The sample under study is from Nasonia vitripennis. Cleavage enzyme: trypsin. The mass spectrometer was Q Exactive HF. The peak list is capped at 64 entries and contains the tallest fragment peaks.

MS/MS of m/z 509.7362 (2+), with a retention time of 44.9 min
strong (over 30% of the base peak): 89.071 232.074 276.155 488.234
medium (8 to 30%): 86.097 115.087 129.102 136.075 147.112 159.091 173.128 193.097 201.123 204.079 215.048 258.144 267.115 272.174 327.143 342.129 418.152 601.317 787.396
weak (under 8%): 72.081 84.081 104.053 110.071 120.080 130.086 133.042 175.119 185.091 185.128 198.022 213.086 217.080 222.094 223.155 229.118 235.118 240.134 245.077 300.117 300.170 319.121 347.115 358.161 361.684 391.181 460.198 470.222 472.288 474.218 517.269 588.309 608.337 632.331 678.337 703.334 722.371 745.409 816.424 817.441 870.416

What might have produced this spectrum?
{"AC(+57.02)WIPDEK": "99%"}

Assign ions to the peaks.
147.112 y1, 276.155 y2, 391.181 y3, 488.234 y4, 601.317 y5, 787.396 y6, 474.218 y7^2+, 232.074 b2, 418.152 b3, 129.102 y1-18, 130.086 y1-17, 258.144 y2-18, 470.222 y4-18, 204.079 a2, 185.091 internal PD-28, 213.086 internal PD, 217.080 internal DE-28, 245.077 internal DE, 272.174 internal WI-28, 300.170 internal WI, 319.121 internal C(+57.02)W-28, 342.129 internal PDE, 347.115 internal C(+57.02)W, 460.198 internal C(+57.02)WI, 84.081 imm K-17, 86.097 imm L/I, 133.042 imm C(cam), 159.091 imm W
Likely co-fragmented peptide: SLLDAGGVER/2 at m/z 508.77, with 175.119 y1, 201.123 b2, 517.269 y5, 588.309 y6, 703.334 y7, 816.424 y8